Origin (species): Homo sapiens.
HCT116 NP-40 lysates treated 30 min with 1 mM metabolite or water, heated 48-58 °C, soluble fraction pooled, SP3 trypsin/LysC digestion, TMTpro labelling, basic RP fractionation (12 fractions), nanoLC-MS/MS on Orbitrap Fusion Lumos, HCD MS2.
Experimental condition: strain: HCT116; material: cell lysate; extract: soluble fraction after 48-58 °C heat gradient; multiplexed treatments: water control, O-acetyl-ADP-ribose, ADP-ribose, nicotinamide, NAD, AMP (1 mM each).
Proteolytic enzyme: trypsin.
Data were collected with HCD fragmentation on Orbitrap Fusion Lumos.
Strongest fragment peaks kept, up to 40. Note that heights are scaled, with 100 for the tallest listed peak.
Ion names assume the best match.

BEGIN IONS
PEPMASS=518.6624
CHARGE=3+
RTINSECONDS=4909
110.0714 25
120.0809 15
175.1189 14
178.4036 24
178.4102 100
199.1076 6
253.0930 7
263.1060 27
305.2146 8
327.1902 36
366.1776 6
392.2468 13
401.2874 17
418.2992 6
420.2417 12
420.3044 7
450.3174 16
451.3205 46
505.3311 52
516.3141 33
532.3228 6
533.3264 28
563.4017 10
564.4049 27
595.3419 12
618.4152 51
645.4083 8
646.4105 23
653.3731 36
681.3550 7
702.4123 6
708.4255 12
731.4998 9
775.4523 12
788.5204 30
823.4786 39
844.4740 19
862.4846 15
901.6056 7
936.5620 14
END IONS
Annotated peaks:
175.1189 y1
401.2874 y3
516.3141 y4
653.3731 y5
327.1902 y5++
823.4786 y7
936.5620 y8
392.2468 b1
505.3311 b2
618.4152 b3
731.4998 b4
788.5204 b5
901.6056 b6
253.0930 internal HD
366.1776 internal IHD
110.0714 Imm-H
305.2146 intact tag
Hits:
1. (tmtpro)-SLLLGIHDIIR - 0.99
Theoretical neutral mass: 1552.9626 Da | Error: +1.8 ppm | Explained intensity: 47% | Measured neutral mass: 1552.965 Da | Termini: one end was not made by the enzyme | Order taken from the database: none